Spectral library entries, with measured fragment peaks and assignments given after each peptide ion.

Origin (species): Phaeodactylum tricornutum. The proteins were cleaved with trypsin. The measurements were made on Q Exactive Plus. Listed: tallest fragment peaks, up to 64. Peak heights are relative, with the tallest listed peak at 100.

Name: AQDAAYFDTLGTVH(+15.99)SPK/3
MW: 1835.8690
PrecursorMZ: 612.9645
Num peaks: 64
129.101 43 y1-H2O
130.085 10 y1-NH3
136.075 100 Y immonium
143.117 8
147.112 14 y1
155.080 7
157.132 40
159.075 6 int. GT
159.089 6
169.132 8
173.127 16 int. TV-CO
175.117 15
183.075 11 b2-NH3
183.147 12
185.090 6 int. SP
185.127 14
187.070 10 int. DA
187.142 8 int. TL-CO
193.096 7
197.127 7 int. TL-H2O
200.101 16 b2
200.137 7
201.121 14 int. TV
207.110 7 int. AY-CO
211.142 8
215.137 12 int. TL
226.117 6
226.153 8 y2-H2O
229.116 9
230.111 9
235.106 7 int. AY
244.091 7 int. QD
244.127 11
244.164 9 y2
248.158 8
258.106 17 int. DAA
265.116 15
293.111 15
315.128 9 b3
331.195 7 y3
362.188 6 y7-H2O++
369.136 6 b4-NH3
421.169 6 int. DAAY
458.293 17
467.222 7 y4-NH3
480.215 12
484.249 8 y4
545.325 14
555.310 9
583.318 11 y5
668.332 13
684.364 14 y6
708.388 18
723.372 22 y7-H2O
741.383 57 y7
759.402 13
769.377 7
797.371 36
854.472 8 y8
871.441 6
913.502 7
928.469 14
967.482 16
1156.603 6
Conf.: 90%

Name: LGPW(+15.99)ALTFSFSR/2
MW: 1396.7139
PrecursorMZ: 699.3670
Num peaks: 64
147.112 17
155.081 13 int. GP
157.133 9
159.091 20 W immonium
169.097 12
171.112 17 b2
173.128 18
175.086 23
175.118 28 y1
183.149 15
187.143 9 int. LT-CO
197.127 12 int. LT-H2O
201.122 25
211.144 17
214.155 18
215.138 11 int. LT
226.117 10
228.133 15
229.116 11
235.106 9 int. FS
242.149 14
243.133 9
261.156 11
272.138 9 int. PW(+15.99)-CO
279.096 15
300.132 45 int. PW(+15.99)
332.161 9
333.192 15
342.129 12
357.153 17 int. GPW(+15.99)
360.155 12
371.166 15
412.181 11
426.205 15
428.190 10 int. GPW(+15.99)A
496.250 16 y4
511.324 12
541.273 12 b5
554.266 27
556.776 9 y9-H2O++
574.318 11
584.377 12
605.302 9 y10-H2O++
614.309 19 y10++
625.338 16
640.316 12
643.318 32 y5
653.334 20
668.314 15
672.336 10
689.344 22
744.364 69 y6
829.507 9
852.407 23
857.449 83 y7
910.470 9 y8-H2O
928.487 100 y8
940.452 15
1007.552 10
1112.551 29 y9-H2O
1130.560 32 y9
1227.622 15 y10
1343.686 9
1344.691 13
Conf.: 90%